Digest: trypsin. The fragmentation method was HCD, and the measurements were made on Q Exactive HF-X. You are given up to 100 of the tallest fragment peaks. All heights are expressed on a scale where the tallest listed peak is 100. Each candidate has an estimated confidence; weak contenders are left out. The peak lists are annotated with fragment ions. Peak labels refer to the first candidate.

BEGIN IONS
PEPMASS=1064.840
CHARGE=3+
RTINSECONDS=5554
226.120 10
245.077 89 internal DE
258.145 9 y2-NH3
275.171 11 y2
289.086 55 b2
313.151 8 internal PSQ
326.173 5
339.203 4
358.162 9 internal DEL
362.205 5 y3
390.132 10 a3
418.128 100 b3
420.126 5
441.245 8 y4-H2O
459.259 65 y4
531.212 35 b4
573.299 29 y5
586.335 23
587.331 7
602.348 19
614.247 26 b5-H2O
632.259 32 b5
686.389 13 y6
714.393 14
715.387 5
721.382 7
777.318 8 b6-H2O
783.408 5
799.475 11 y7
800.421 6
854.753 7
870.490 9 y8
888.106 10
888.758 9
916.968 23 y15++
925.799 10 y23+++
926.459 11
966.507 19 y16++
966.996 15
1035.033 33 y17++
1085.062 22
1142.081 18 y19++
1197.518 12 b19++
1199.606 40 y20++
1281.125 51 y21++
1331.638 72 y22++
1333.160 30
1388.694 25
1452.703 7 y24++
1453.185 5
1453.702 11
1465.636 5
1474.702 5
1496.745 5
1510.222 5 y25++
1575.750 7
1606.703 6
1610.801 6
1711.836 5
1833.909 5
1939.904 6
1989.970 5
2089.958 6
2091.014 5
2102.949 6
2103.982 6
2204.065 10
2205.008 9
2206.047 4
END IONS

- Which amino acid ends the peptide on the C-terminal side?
  Lysine, written K.

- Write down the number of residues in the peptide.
  Peptide length = 26 residues.

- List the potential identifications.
  (+42.01)-MDELTYDDVHVNFTREEWALLNPSQK
Estimated confidence: firm, 99%